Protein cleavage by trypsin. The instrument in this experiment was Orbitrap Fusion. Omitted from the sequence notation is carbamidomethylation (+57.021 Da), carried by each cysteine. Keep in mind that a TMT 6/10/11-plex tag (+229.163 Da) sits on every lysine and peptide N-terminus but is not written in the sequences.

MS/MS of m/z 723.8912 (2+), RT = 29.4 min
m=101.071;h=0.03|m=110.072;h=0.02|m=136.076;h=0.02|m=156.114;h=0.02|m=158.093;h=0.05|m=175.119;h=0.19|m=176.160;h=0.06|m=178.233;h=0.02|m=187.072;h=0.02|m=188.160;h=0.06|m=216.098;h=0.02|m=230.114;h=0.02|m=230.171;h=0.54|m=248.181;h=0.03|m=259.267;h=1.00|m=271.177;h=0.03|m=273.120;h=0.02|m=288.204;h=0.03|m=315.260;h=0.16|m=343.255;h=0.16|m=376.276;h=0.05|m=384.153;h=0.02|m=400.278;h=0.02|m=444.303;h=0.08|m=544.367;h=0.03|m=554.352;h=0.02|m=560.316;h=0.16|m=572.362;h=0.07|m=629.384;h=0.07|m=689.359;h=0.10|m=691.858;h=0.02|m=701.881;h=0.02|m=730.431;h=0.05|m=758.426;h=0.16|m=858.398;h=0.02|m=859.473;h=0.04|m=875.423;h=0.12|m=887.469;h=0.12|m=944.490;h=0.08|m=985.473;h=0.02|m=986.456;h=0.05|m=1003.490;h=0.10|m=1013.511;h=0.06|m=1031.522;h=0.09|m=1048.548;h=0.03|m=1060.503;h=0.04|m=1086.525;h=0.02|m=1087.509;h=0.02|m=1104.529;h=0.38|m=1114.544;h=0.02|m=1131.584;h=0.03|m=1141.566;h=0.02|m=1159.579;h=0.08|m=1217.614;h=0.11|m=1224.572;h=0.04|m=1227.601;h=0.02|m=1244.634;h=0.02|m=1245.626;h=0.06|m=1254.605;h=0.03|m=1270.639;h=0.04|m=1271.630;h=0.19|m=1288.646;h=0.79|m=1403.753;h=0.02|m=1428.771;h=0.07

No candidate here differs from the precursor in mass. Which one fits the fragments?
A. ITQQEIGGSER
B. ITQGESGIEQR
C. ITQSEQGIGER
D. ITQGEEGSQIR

The answer is D, ITQGEEGSQIR.

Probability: 99%
Assigned peaks:
- immonium Q, 101.071
- y1-NH3, 158.093
- y1, 175.119
- int(GE), 187.072
- int(SQ), 216.098
- int(TQ), 230.114
- cleaved tag, 230.171
- y2-NH3, 271.177
- int(GSQ), 273.120
- y2, 288.204
- a1, 315.260
- b1, 343.255
- b2, 444.303
- a3, 544.367
- b3-H2O, 554.352
- y5, 560.316
- b3, 572.362
- b4, 629.384
- y6, 689.359
- a5, 730.431
- b5, 758.426
- y8-NH3, 858.398
- a6, 859.473
- y8, 875.423
- b6, 887.469
- b7, 944.490
- y9-H2O, 985.473
- y9-NH3, 986.456
- y9, 1003.490
- b8-H2O, 1013.511
- b8, 1031.522
- y10-H2O, 1086.525
- y10-NH3, 1087.509
- y10, 1104.529
- a9, 1131.584
- b9-H2O, 1141.566
- b9, 1159.579